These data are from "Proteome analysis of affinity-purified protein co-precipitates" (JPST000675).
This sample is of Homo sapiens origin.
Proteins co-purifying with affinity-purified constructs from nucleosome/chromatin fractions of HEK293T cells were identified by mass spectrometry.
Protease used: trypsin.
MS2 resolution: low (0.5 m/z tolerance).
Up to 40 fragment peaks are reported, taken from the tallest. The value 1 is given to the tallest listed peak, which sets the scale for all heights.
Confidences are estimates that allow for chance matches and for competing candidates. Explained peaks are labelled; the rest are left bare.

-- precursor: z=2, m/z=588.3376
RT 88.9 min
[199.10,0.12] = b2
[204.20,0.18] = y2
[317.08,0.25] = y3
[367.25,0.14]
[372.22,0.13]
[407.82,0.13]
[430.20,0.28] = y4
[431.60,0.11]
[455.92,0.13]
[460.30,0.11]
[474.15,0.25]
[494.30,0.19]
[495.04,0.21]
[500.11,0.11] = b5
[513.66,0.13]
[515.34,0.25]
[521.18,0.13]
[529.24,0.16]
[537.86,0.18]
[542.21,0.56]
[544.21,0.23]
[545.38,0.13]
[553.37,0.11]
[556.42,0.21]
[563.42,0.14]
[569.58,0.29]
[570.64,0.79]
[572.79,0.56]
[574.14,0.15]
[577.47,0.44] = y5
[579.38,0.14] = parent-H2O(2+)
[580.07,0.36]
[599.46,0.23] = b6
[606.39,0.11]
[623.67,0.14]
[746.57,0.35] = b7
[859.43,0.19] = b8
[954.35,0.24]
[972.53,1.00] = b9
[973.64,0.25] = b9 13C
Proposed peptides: {"TPSLTVFLLGQ": "high"}
PTMs: none; Chemical formula: C55H90N12O16; Theoretical neutral mass: 1174.6598 Da; Mass error: +0.7 ppm; Bond coverage: 6 of 10; Measured neutral mass: 1174.661 Da; Termini: one end was not made by the enzyme; Order not fixed by the main ion series: T1-P2, S3-T5, G10-Q11